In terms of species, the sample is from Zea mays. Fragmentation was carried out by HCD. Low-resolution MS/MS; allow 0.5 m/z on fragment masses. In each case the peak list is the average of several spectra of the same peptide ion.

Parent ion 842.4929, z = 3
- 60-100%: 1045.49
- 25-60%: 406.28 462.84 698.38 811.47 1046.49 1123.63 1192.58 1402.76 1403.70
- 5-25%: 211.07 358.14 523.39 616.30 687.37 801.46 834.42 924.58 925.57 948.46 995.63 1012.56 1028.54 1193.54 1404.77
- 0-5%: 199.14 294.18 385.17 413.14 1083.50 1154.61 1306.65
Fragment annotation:
406.28 → b8++
462.84 → b9++
523.39 → y10++
616.30 → y6
687.37 → y7
698.38 → b7
801.46 → y15++
811.47 → b8
834.42 → y8
924.58 → b9
925.57 → b9 13C
948.46 → y9
995.63 → b10
1028.54 → y10-NH3
1045.49 → y10
1046.49 → y10 13C
1083.50 → b21++
1123.63 → b11
1192.58 → y11
1193.54 → y11 13C
1402.76 → y13
1403.70 → y13 13C
Interpretation: PPPPPLVLLAKPLFPNFAAALEGR, 99%
Modified residues: none | Calculated monoisotopic mass: 2524.4570 Da | Bond coverage: 12 of 23 | Residues the ladder does not order: P1-V7, P12-L13, A19-L21, E22-R24